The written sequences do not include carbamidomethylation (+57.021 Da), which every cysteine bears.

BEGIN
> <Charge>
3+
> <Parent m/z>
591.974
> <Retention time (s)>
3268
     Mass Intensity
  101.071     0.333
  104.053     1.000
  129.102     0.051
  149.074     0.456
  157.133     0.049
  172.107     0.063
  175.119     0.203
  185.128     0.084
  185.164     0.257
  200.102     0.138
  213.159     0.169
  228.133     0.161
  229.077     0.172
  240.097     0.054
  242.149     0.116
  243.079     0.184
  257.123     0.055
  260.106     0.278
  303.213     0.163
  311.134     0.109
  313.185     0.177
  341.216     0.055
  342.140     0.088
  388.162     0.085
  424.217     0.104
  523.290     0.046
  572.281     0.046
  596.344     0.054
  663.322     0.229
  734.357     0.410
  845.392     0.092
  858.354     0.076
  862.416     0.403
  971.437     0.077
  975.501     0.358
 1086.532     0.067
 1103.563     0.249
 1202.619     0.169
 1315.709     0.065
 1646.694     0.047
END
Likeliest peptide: MQQALVQLQAACEKR (0.99)
Modified residues: only the fixed ones | Calculated monoisotopic mass: 1772.9026 Da | Measured neutral mass: 1772.900 Da | Order taken from the database: M1-Q2, A11-E13
Interpreted peaks:
- 101.071: imm. Q
- 104.053: imm. M
- 157.133: int(AL-CO)
- 172.107: int(QA-CO)
- 175.119: y1
- 185.128: int(AL)
- 185.164: int(LV-CO)
- 200.102: int(QA)
- 213.159: int(LV)
- 228.133: int(VQ)
- 242.149: int(QL)
- 243.079: b2-NH3
- 257.123: int(QQ)
- 260.106: b2
- 303.213: y2
- 313.185: int(QAL)
- 341.216: int(LVQ)
- 388.162: b3
- 572.281: b5
- 663.322: y5
- 734.357: y6
- 845.392: y7-NH3
- 862.416: y7
- 975.501: y8
- 1086.532: y9-NH3
- 1103.563: y9
- 1202.619: y10
- 1315.709: y11

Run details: Organism(s): Homo sapiens. Sample conditions: strain: HEK293T; material: cells, streptavidin pull-down of biotinylated proteins; treatment: biotin; dose: 500 µM biotin; time: 0.5 h biotin labelling; medium: DMEM with 10% fetal bovine serum. Proteins were cut into peptides with trypsin. Tandem mass spectra were obtained on LTQ Orbitrap Velos by means of HCD fragmentation.